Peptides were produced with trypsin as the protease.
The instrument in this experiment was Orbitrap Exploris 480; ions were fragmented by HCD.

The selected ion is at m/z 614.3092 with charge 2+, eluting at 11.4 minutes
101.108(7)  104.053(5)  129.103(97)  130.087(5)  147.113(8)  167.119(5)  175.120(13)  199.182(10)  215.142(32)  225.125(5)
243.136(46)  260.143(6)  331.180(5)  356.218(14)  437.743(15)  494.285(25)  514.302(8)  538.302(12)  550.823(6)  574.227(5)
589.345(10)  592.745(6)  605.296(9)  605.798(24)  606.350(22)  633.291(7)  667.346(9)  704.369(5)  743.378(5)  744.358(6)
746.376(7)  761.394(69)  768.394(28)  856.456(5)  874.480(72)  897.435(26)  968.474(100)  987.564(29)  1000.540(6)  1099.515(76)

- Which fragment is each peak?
  y1 +R 175.120
y4 +SYL 538.302
y5 +E 667.346
y6 +T 768.394
y7 +E 897.435
y8 +A 968.474
y9 +M 1099.515
b2 +KM 260.143
b3 +A 331.180
a1 101.108
precursor-NH3(2+) 605.798
imm M 104.053

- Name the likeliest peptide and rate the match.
  KMAETESYLR, probability 0.99

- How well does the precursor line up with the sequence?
  The error is +6.0 ppm relative to the theoretical m/z of 614.3055.

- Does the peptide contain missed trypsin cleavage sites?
  1, after K1.